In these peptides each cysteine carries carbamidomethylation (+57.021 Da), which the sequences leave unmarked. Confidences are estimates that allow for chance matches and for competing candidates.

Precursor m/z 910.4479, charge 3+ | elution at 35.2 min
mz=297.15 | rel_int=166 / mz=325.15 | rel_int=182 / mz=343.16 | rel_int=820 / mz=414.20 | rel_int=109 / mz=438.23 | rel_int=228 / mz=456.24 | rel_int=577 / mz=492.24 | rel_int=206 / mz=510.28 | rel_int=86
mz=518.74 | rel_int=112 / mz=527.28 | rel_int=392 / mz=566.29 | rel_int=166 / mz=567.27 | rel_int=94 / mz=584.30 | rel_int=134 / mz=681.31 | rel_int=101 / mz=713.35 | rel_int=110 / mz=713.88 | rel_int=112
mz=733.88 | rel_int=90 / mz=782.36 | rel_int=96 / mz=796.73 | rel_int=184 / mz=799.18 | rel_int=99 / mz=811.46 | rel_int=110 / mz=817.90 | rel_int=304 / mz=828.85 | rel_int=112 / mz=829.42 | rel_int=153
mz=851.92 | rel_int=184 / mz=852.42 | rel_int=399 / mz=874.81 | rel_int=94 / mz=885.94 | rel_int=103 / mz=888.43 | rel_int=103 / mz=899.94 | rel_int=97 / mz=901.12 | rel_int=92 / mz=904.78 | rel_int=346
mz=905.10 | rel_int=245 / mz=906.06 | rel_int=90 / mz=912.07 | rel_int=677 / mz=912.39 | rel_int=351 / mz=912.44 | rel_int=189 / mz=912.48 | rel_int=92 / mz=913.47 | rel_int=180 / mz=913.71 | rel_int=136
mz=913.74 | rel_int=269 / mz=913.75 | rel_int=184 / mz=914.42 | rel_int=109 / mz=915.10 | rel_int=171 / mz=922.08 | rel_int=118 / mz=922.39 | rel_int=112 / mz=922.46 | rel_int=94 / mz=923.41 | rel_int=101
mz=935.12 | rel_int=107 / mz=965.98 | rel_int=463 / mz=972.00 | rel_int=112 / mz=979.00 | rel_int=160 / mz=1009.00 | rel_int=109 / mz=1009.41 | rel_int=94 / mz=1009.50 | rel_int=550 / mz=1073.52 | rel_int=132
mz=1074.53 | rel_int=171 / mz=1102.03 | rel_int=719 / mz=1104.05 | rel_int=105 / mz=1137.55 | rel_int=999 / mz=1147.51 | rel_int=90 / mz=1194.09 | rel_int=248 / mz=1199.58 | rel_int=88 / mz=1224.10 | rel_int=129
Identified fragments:
438.23	y8++
851.92	y16++
1009.00	y20++
1073.52	y21++ +E
1102.03	y22++ +G
1137.55	y23++ +A
1194.09	y24++ +I
829.42	y25+++ +V
343.16	b3 +ENV
456.24	b4 +I
527.28	b5 +A
584.30	b6 +G
713.35	b7 +E
914.42	b10 +SGG
817.90	b17++
1199.58	b24++
899.94	y17-NH3++
325.15	b3-H2O
566.29	b6-H2O
567.27	b6-NH3
782.36	b8-H2O
1009.50	b11-H2O
904.78	parent-NH3+++
Candidate: ENVIAGESGGITQHIGAYGVTLDN[Deamidated]GQK, 0.15 or ENVIAGESGGITQ[Deamidated]HIGAYGVTLDNGQK, 0.15
Localization is not certain.

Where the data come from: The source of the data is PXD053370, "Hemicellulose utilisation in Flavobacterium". In terms of species, the sample is from Flavobacterium sp. F52. Sample conditions: material: whole cells; medium: minimal A medium with glucose. Digestion of the proteins employed trypsin. The instrument in this experiment was Orbitrap Fusion.